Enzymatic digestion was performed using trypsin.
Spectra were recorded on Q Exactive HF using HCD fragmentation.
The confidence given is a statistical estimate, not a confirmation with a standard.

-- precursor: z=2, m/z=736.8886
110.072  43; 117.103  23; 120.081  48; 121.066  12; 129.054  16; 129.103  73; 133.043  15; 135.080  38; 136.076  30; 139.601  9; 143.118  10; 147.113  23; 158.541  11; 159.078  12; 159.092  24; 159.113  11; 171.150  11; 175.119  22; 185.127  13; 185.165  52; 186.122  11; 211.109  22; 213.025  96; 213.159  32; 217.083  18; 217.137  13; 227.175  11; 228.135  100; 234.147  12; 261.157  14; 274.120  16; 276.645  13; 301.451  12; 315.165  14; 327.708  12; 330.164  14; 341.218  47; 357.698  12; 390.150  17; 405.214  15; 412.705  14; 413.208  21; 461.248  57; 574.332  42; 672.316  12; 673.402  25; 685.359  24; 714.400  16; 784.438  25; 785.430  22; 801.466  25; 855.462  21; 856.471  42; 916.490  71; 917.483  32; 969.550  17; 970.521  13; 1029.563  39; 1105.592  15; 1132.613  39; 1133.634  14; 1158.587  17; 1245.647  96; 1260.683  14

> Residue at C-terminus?
The residue is arginine (R).

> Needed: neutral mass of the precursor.
Mass (neutral) 1471.763 Da, computed as (m/z − 1.00728) × 2.

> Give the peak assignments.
{"228.135": "b2", "1245.647": "y11", "916.490": "y8", "461.248": "y4", "341.218": "int(QVI)", "574.332": "y5", "1029.563": "y9", "801.466": "y7", "673.402": "y6", "784.438": "y7-NH3", "175.119": "y1", "211.109": "b2-NH3", "315.165": "b3", "672.316": "b6"}

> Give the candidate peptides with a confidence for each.
VQSEIDQVIGQTR
Match confidence: 0.99

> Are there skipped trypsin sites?
No, none.

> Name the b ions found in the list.
b2, b3 and b6.